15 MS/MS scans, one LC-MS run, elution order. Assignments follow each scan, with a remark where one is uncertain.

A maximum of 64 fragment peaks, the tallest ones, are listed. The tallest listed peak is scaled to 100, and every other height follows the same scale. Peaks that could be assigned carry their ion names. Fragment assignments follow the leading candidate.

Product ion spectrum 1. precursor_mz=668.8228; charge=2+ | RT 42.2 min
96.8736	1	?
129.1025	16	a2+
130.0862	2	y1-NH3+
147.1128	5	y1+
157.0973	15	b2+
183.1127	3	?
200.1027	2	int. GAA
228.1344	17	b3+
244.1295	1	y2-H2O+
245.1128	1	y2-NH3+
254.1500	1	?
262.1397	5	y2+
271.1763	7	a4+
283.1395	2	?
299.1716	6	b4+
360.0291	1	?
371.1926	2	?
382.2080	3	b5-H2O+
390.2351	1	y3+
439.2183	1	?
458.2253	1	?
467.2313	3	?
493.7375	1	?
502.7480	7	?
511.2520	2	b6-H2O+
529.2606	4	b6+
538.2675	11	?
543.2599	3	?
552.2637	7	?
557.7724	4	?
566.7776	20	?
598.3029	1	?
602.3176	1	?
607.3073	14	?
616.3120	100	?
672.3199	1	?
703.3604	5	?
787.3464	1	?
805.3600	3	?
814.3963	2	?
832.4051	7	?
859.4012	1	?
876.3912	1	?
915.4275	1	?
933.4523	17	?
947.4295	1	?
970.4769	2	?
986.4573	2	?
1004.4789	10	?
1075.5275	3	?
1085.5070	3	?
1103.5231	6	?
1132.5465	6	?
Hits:
  VGAATETE[+57.0215]MKDK 0.40
  VGAATETEM[+57.0215]KDK 0.30
  VGAATETEMK[+57.0215]DK 0.05
The doubt is over which residue is modified.

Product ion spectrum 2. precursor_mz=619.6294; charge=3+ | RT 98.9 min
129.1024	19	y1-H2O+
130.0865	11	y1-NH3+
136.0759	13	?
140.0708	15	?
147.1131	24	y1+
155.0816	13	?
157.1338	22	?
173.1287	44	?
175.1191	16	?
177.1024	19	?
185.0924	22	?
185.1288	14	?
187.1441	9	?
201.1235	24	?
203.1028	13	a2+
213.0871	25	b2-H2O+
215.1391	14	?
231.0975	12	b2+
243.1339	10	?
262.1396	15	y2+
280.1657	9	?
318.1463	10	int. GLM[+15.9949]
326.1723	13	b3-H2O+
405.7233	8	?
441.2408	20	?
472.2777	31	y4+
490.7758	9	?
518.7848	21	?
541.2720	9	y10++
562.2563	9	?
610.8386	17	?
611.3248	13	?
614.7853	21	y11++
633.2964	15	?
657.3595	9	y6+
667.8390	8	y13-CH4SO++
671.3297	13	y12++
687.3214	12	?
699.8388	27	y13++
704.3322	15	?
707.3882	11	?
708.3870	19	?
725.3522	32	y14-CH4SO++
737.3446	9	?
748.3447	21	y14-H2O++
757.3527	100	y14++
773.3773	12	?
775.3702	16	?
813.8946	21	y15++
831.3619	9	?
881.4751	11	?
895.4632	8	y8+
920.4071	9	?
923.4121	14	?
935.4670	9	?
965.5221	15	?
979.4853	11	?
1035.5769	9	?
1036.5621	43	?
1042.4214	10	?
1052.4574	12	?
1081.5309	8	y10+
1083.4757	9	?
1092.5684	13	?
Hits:
  ETLN[+0.9840]GLM[+15.9949]ADHTGQPLDK 0.99
Share of listed intensity explained: 42%; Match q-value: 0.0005

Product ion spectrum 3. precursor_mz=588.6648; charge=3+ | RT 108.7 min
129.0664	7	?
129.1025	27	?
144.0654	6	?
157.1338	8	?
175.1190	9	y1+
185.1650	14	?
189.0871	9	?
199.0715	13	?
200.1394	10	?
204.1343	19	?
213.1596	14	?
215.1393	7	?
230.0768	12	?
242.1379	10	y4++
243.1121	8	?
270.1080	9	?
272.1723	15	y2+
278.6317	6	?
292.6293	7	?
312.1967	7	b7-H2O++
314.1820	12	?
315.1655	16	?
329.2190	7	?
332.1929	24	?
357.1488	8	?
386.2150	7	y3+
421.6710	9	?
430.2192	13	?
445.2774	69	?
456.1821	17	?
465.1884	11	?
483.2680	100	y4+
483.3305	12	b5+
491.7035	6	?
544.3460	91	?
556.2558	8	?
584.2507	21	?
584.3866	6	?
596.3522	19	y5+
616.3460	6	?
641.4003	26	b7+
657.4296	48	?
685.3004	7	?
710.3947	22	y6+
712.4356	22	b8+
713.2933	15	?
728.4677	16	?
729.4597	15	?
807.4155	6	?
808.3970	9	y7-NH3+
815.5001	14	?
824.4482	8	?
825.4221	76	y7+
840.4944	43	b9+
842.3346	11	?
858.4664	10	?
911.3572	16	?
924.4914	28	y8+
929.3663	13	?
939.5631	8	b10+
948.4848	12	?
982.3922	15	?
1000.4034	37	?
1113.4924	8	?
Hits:
  KVAALTGAQVN[+0.9840]NLPNPR 0.95
Share of listed intensity explained: 35%; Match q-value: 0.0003

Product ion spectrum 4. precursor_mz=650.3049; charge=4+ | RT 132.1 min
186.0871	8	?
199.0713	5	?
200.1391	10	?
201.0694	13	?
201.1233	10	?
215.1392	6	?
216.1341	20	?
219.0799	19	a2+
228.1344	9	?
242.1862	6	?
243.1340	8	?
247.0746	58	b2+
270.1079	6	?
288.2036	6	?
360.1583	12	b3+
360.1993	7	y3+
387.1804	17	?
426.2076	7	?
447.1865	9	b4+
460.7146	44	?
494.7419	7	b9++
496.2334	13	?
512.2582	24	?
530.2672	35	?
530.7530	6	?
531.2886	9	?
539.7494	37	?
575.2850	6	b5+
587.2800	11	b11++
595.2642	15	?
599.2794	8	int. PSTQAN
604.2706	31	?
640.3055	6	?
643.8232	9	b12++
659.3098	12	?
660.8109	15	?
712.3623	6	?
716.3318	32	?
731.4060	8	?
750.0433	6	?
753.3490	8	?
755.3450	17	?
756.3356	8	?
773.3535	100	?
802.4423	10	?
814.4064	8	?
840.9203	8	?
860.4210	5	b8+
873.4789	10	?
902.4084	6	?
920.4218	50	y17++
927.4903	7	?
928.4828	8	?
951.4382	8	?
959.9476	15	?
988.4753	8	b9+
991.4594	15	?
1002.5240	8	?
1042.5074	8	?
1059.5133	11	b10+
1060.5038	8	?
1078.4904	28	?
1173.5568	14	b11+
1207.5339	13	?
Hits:
  MDLSKPSTQANLESAFGGESM[+57.0215]ANR 0.20
  MDLSKPSTQANLESAFGGE[+57.0215]SMANR 0.10
  MDLSKPSTQANLE[+57.0215]SAFGGESMANR 0.10
The doubt is over which residue is modified.

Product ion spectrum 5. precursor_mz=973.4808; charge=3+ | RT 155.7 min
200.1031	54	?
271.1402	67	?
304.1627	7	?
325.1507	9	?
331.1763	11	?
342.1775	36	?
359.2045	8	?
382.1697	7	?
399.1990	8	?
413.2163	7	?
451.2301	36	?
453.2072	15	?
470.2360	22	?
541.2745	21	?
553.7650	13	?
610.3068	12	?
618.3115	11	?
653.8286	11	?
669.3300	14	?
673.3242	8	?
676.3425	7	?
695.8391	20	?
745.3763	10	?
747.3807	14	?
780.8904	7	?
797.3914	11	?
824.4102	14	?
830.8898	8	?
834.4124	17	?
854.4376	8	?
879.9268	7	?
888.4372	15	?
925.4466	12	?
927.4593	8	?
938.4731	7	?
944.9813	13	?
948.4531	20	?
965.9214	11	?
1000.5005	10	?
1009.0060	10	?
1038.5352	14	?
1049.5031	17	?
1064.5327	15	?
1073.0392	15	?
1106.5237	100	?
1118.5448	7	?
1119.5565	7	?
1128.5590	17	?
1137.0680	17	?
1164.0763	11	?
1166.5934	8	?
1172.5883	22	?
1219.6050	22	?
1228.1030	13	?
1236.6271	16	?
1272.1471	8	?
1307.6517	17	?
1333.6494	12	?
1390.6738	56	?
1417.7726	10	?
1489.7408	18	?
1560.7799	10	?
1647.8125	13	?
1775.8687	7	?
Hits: no peptide assigned

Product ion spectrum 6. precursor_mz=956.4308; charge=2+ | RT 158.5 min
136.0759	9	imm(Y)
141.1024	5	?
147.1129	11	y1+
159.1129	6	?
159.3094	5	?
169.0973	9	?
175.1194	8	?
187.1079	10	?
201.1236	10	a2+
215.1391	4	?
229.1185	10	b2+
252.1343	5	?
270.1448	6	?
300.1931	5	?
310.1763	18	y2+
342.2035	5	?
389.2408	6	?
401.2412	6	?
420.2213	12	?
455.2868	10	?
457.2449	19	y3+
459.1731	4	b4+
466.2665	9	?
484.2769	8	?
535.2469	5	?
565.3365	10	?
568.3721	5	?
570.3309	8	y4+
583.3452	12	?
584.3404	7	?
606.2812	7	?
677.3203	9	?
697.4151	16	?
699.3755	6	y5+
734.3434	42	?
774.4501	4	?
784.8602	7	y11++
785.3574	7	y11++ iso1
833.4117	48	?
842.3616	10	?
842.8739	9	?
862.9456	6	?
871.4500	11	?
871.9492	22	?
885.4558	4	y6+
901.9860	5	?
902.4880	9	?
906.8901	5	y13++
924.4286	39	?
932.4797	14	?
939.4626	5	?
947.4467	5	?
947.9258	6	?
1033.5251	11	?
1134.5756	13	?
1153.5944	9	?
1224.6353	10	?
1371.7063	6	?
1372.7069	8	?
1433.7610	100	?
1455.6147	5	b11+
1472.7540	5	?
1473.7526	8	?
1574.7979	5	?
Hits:
  VEDDYNKM[+31.9898]WEIFYK 0.85
Share of listed intensity explained: 17%; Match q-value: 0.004

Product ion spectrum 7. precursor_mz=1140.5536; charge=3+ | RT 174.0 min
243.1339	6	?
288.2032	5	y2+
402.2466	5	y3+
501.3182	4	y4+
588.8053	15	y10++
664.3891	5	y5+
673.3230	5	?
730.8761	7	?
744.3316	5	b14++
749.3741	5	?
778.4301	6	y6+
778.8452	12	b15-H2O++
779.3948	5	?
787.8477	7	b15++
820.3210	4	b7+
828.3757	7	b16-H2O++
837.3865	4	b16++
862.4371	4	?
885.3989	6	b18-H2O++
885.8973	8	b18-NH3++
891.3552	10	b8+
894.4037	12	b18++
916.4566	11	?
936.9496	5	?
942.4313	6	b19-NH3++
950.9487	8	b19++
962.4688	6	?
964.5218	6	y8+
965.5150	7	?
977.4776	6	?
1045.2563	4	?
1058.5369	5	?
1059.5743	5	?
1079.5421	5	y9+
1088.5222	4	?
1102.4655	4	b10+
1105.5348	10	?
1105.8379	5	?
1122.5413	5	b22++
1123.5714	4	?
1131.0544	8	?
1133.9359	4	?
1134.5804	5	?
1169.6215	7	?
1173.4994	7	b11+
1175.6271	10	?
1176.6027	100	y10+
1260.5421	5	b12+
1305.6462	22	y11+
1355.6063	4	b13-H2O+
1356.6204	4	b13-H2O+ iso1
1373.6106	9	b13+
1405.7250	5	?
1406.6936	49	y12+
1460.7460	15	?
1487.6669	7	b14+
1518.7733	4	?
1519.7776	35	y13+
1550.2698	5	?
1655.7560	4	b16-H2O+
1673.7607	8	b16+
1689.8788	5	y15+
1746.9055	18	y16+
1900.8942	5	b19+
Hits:
  AAEYM[+15.9949]THAPNASINSVGGIITEPN[+0.9840]SVNYVNLR 0.75
  AAEYM[+15.9949]THAPNASINSVGGIITEPNSVN[+0.9840]YVNLR 0.20
The doubt is over which residue is modified.

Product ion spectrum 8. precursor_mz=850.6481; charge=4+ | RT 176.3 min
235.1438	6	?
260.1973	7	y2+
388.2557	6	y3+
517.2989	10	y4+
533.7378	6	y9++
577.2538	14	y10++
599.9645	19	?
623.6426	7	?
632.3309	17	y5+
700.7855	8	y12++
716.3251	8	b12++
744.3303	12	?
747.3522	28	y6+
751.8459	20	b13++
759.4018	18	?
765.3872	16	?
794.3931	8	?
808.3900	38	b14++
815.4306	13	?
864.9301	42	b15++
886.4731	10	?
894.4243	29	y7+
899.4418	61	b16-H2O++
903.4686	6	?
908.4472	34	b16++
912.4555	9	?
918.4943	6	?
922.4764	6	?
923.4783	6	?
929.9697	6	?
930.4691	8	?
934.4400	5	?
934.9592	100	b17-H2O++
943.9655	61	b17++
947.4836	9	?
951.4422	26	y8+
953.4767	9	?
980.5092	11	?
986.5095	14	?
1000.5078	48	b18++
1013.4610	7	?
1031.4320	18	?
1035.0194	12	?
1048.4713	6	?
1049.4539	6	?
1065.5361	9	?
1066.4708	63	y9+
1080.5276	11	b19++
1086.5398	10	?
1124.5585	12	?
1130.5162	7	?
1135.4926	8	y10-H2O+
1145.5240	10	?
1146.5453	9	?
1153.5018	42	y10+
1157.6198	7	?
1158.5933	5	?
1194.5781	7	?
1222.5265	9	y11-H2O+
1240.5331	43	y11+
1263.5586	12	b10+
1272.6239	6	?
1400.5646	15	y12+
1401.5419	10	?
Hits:
  FTQGYRPM[+15.9949]EHPAALLSALC[+57.0215]SSN[+0.9840]GFDDEQLK 0.90
  FTQGYRPMEH[+15.9949]PAALLSALC[+57.0215]SSN[+0.9840]GFDDEQLK 0.05
The doubt is over which residue is modified.
Share of listed intensity explained: 69%; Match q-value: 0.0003

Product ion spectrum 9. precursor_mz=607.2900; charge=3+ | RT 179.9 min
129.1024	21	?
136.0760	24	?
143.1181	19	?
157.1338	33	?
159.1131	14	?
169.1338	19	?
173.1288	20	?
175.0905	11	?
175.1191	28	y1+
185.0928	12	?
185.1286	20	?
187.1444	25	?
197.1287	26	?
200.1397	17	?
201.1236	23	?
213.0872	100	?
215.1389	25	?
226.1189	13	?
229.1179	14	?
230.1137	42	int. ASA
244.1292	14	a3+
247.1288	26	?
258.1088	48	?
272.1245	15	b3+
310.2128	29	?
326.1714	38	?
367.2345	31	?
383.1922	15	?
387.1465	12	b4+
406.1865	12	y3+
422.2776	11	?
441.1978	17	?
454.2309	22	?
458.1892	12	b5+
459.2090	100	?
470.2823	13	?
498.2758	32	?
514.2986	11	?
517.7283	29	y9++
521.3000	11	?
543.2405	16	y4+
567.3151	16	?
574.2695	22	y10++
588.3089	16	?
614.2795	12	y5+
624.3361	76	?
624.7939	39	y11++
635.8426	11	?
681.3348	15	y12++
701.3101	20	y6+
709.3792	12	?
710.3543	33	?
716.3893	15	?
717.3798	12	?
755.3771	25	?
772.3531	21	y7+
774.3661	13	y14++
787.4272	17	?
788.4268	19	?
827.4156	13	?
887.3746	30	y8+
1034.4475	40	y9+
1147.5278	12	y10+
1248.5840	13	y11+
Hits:
  N[+0.9840]GVDAITLFDASAHAC[+57.0215]R via the M+1 peak 0.90
Share of listed intensity explained: 27%

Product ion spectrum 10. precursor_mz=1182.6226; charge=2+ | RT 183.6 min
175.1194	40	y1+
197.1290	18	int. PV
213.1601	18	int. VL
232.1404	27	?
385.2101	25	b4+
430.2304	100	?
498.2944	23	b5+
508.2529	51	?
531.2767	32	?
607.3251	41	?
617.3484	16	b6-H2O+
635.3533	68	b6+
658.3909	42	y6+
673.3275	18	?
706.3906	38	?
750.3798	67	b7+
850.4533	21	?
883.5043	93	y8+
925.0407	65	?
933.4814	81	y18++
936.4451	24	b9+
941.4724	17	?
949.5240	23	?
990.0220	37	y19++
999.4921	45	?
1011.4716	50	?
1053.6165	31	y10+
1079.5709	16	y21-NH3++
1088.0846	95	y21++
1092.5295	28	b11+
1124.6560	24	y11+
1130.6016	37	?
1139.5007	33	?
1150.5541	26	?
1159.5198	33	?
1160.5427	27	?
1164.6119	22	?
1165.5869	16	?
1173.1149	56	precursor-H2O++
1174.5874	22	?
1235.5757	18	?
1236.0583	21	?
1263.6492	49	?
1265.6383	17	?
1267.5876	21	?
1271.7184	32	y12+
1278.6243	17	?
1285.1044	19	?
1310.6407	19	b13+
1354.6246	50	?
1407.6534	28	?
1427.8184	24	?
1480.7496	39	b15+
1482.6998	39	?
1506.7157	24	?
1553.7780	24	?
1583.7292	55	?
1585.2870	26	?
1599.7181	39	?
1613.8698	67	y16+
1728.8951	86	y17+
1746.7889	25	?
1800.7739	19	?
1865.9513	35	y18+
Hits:
  TSPVLHN[+0.9840]GEGVFAGLPQPLTATR via the M+1 peak 0.90
Share of listed intensity explained: 46%

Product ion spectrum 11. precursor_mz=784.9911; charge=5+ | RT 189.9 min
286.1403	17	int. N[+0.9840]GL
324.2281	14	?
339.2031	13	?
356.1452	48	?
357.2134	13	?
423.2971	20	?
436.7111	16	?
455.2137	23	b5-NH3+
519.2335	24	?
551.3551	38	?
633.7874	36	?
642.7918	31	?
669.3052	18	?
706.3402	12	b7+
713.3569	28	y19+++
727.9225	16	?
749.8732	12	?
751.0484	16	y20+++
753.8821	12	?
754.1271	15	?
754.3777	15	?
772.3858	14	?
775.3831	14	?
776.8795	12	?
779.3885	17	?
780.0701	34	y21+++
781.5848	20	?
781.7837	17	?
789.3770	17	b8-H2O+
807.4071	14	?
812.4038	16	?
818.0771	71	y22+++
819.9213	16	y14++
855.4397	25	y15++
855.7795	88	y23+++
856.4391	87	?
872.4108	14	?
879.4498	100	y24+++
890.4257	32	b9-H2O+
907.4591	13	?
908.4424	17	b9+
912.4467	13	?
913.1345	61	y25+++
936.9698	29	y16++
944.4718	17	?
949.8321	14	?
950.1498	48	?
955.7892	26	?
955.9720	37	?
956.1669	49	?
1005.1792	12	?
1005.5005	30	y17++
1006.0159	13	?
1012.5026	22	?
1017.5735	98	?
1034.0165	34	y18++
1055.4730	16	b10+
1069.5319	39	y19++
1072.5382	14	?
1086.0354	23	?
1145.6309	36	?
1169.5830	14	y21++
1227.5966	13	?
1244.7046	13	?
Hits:
  VN[+0.9840]GLSSFTTM[+15.9949]QTALNSLAGHYASYANRPLPEALHDR via the M+1 peak 0.90
Share of listed intensity explained: 41%

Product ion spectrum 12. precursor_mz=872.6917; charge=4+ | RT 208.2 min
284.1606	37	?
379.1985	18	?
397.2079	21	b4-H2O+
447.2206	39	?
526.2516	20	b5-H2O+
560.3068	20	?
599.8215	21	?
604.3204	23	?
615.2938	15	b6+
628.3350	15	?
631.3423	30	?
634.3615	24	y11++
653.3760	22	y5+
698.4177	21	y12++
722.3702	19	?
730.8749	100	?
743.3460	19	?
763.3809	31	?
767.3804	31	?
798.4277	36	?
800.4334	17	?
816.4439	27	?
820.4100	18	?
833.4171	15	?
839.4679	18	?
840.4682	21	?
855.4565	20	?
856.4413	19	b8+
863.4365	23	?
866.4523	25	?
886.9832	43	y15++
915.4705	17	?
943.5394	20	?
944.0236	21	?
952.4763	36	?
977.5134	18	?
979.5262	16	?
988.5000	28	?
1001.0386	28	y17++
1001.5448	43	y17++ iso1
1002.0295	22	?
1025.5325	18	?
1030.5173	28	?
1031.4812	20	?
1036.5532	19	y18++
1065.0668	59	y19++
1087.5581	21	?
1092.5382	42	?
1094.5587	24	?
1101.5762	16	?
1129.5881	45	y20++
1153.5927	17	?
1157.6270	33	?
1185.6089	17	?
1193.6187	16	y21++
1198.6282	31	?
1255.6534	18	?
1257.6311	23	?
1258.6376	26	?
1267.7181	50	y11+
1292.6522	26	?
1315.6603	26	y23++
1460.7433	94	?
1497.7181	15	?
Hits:
  EAITEAQLDEQEGADIMM[+15.9949]VKPGLAYLDIIHR via the M+2 peak 0.55
  EAITEAQLDEQEGADIM[+15.9949]MVKPGLAYLDIIHR via the M+2 peak 0.35
The doubt is over which residue is modified.

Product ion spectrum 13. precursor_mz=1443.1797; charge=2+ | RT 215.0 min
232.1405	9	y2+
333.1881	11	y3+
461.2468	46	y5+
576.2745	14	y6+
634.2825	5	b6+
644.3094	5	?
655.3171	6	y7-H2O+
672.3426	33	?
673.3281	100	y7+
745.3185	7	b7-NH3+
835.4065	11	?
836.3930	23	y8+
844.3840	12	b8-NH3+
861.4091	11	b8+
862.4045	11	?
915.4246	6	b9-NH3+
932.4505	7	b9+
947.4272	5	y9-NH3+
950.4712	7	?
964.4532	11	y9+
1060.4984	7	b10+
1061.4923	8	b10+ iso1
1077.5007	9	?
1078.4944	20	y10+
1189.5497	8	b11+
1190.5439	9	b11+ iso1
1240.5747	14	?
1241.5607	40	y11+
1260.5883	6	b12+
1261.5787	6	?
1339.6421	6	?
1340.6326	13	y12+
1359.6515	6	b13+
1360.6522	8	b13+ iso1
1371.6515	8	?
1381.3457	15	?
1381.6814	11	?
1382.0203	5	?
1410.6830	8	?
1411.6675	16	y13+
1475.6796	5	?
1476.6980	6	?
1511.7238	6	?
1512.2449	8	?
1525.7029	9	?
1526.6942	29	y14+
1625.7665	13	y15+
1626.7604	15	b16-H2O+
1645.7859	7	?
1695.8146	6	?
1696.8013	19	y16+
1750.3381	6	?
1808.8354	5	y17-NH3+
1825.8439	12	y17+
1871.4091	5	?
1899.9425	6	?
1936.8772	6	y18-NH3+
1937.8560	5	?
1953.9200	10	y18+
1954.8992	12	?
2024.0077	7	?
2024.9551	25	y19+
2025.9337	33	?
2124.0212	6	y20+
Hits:
  LAGNYDQVAQEAVDAVYNQYPN[+0.9840]GATGR 0.99
Share of listed intensity explained: 67%

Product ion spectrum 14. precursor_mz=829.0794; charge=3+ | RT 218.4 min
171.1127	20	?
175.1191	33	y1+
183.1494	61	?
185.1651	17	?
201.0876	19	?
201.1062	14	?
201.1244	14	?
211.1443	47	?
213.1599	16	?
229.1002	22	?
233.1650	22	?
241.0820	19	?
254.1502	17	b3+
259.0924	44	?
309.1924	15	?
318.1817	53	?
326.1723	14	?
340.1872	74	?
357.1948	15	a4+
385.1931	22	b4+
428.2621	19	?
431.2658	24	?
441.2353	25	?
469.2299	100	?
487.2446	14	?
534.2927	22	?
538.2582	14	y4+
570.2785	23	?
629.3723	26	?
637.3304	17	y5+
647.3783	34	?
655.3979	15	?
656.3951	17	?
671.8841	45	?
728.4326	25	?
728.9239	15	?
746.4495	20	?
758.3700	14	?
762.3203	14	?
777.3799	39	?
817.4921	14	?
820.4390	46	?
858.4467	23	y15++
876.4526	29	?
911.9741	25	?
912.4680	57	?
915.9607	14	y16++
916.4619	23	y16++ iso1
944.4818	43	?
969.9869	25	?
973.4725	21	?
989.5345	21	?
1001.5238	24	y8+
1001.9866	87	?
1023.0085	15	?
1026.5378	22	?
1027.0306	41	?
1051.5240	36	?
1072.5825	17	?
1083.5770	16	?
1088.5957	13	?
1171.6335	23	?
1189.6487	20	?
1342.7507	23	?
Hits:
  VGPMVNGDGLATSWVGH[+57.0215]IVFTDR 0.30

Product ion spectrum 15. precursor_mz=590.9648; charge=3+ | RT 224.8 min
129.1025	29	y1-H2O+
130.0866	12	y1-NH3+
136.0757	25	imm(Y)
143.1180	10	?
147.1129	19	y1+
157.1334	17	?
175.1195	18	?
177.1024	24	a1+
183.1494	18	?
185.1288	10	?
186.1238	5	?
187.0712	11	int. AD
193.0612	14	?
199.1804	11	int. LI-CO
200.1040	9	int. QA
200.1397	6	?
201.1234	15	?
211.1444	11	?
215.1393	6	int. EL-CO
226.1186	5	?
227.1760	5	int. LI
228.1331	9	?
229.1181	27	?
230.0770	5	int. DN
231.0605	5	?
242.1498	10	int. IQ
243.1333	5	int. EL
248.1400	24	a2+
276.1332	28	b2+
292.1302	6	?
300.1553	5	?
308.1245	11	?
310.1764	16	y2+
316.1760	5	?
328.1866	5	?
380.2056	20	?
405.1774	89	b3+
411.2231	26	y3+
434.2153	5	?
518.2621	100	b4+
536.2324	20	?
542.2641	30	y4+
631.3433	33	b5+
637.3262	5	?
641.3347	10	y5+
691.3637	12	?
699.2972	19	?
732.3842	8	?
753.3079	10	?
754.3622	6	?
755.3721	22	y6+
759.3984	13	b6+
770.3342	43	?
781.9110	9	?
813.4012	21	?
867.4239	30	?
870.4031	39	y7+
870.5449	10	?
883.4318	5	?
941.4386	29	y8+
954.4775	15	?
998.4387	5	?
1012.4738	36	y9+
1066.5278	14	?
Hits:
  [+57.0215]-FAELIQAADNVMTYK 0.70

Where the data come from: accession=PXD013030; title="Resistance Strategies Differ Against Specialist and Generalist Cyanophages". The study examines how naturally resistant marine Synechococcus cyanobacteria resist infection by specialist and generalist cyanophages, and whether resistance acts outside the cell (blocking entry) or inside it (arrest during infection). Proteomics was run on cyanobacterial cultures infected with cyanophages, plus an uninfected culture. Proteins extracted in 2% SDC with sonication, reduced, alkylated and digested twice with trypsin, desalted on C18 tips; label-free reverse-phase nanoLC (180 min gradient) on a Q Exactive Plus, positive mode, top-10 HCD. Recorded for this sample: organism: Synechococcus; treatment: cyanophage infection. Proteins were digested with trypsin. Precursor fragmentation: HCD.